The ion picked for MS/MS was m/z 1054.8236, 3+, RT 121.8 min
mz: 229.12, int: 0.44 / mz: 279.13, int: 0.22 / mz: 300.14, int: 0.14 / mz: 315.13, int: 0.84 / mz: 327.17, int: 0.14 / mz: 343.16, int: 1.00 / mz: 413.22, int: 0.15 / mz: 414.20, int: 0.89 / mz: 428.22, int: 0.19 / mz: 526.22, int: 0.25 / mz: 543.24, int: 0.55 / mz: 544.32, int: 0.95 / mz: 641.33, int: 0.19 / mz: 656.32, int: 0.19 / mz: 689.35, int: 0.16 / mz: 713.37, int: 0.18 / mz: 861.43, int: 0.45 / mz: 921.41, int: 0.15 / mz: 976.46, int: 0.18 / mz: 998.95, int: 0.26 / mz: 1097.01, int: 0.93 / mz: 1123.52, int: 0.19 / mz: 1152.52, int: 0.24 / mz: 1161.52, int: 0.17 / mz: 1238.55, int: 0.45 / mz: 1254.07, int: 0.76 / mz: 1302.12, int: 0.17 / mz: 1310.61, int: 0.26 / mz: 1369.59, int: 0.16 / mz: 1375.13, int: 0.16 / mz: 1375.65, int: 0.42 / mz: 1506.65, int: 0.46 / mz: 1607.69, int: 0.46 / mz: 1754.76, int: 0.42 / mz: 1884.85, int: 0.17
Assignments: {"y6": 544.32, "y9 +MAD": 861.43, "y10 +D": 976.46, "y11 +F": 1123.52, "y12 +D": 1238.55, "y13 +M": 1369.59, "y14 +H": 1506.65, "y15 +T": 1607.69, "y16 +F": 1754.76, "y18(2+) +IE": 998.95, "y20(2+) +PV": 1097.01, "y21(2+) +E": 1161.52, "y23(2+) +GQ": 1254.07, "y24(2+) +L": 1310.61, "y25(2+) +E": 1375.13, "b2 +DI": 229.12, "b3 +N": 343.16, "b4 +A": 414.20, "b5 +E": 543.24, "b6 +L": 656.32, "y7-H2O": 641.33, "y21-H2O(2+)": 1152.52, "y24-NH3(2+)": 1302.12, "b5-NH3": 526.22, "internal NAE": 315.13, "internal INAE": 428.22}
Top candidate: DINAELGQEPVIEFTHMDFDMADGGAALR
Probability correct: 0.99
Theoretical neutral mass: 3161.4434 Da | Precursor error: +1.8 ppm | Matched intensity: 87% | Bond coverage: 17 of 28 | Protein: Transcriptional regulator, LacI family (Pden_1046, A1B0W3) | Species: Paracoccus denitrificans

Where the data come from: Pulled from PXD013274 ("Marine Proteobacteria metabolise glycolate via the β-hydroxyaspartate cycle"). In terms of species, the sample is from Paracoccus denitrificans PD1222. Protease used: trypsin. The instrument used was Q Exactive.